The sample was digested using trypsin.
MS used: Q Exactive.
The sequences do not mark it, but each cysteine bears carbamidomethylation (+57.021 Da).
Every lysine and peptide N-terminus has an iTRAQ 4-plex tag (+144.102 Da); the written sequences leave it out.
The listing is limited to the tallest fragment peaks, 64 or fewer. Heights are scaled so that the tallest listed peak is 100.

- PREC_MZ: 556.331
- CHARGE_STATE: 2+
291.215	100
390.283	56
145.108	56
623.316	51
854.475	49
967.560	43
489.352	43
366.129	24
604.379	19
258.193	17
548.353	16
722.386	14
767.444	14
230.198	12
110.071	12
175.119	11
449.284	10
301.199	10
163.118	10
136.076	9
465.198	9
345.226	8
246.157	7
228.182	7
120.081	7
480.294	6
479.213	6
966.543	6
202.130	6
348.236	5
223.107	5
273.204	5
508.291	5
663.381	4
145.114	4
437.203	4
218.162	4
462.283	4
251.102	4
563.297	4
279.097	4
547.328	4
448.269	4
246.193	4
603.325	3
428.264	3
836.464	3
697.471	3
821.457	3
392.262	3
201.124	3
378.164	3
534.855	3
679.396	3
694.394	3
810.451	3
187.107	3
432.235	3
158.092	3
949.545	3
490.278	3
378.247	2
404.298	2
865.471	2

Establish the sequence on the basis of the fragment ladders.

The precursor's neutral mass is 1110.647 Da, given m/z 556.331 and charge 2+.

The y ladder begins at 19.018 (water plus a proton) and is read from the C-terminus:
y1 291.215: +272.197 = K(+144.10)
y2 390.283: +99.068 = V
y3 489.352: +99.069 = V
y4 604.379: +115.027 = D
y5 767.444: +163.065 = Y
y6 854.475: +87.031 = S
From the final y ion to the full peptide (MH+): 257.18 = L/I with the terminal +144.10

b ladder (N-terminus first), start = proton (1.007):
b1 258.193: +257.186 = L/I with the terminal +144.10
b2 345.226: +87.033 = S
b3 508.291: +163.065 = Y
b4 623.316: +115.025 = D
b5 722.386: +99.070 = V
b6 821.457: +99.071 = V
From the final b ion to the full peptide (MH+, water subtracted): 272.19 = K(+144.10)

The sequence assigned to this spectrum is ISYDVVK, and its computed mass is 1110.653 Da. Telling L from I takes more than these masses.

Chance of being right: 99%
Marked peaks: y1 291.215, y2 390.283, y3 489.352, y4 604.379, y5 767.444, y6 854.475, b1 258.193, b2 345.226, b3 508.291, b4 623.316, b5 722.386, b6 821.457, y1-H2O 273.204, y6-H2O 836.464, b3-H2O 490.278, a1 230.198, a3 480.294, a5 694.394, p-H2O²⁺ 547.328, internal SY-CO 223.107, internal SY 251.102, internal YD 279.097, internal SYD 366.129, internal YDV 378.164, internal SYDV 465.198, Y immonium 136.076, intact tag 145.108